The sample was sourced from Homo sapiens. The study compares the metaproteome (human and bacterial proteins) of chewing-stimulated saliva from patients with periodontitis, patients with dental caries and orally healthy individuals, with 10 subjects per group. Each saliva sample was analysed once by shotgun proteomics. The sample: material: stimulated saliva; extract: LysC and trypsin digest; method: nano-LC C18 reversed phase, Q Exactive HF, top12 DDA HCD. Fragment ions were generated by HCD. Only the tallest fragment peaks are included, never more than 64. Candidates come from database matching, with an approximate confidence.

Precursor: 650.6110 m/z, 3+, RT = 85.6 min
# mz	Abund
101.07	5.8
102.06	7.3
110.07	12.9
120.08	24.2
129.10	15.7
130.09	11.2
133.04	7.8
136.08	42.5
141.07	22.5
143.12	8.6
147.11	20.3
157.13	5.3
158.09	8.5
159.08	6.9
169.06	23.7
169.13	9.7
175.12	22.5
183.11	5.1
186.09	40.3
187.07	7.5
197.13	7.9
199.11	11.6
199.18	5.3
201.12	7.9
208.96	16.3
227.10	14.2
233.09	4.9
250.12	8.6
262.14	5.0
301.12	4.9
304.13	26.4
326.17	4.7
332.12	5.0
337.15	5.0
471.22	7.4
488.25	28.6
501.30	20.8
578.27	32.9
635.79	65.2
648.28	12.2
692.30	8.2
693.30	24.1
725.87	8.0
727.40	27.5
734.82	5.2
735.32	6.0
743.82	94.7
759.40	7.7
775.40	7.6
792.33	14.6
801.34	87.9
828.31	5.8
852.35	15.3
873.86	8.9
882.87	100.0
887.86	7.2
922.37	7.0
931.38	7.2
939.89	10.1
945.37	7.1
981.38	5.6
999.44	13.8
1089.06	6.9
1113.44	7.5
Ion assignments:
175.12,y1
488.25,y4
648.28,y5
999.44,y8
578.27,y9++
635.79,y10++
693.30,y11++
743.82,y12++
801.34,y13++
882.87,y14++
939.89,y15++
186.09,b2
471.22,y4-NH3
734.82,y12-H2O++
735.32,y12-NH3++
792.33,y13-H2O++
873.86,y14-H2O++
931.38,y15-NH3++
169.06,b2-NH3
332.12,b3-NH3
158.09,a2
102.06,imm(E)
120.08,imm(F)
133.04,imm(C(cam))
136.08,imm(Y)
ID: ANYDTDDRFGFC[Carbamidomethyl]PSER
Probability: 99%
Molecular formula: C82H116N24O30S | Theoretical neutral mass: 1948.8010 Da | Share of listed intensity explained: 64% | Bond coverage: 11 of 15 | Precursor neutral mass: 1948.811 Da